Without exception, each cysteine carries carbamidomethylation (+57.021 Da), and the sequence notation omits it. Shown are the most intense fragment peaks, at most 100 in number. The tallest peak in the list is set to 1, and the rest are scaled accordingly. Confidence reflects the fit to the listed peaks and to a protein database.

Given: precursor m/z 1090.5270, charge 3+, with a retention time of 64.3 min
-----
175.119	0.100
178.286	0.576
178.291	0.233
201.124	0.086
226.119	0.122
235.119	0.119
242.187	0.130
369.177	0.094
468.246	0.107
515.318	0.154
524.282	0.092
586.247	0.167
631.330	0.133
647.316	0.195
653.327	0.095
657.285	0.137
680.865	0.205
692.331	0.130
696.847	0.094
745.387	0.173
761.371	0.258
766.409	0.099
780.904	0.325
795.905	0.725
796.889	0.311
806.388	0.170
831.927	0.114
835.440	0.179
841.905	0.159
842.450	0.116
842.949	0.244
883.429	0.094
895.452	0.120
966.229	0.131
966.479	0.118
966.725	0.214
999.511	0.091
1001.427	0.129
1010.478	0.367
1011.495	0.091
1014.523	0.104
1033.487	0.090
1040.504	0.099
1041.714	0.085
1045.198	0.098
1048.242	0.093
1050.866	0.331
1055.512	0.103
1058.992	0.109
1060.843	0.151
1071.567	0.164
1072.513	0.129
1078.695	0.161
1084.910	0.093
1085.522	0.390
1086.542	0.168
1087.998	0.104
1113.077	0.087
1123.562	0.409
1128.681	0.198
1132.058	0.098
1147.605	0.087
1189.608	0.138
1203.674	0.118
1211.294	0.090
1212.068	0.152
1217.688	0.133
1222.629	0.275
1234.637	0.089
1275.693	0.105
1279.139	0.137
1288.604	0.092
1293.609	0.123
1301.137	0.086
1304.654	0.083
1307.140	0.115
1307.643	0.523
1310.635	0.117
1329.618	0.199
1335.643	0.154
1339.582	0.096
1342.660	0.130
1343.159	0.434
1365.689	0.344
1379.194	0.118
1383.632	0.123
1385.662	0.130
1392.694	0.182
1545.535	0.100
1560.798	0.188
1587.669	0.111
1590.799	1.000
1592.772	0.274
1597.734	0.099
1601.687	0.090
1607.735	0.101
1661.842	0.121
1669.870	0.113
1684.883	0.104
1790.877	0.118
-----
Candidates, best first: not identified

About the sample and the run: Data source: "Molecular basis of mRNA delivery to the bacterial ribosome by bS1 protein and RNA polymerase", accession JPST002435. The specimen is from Escherichia coli. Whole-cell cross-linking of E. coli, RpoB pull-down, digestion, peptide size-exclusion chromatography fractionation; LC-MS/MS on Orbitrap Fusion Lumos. Experimental condition: fraction: peptide SEC fraction 6. For digestion, trypsin was used. Fragmentation: HCD; instrument: Orbitrap Fusion Lumos.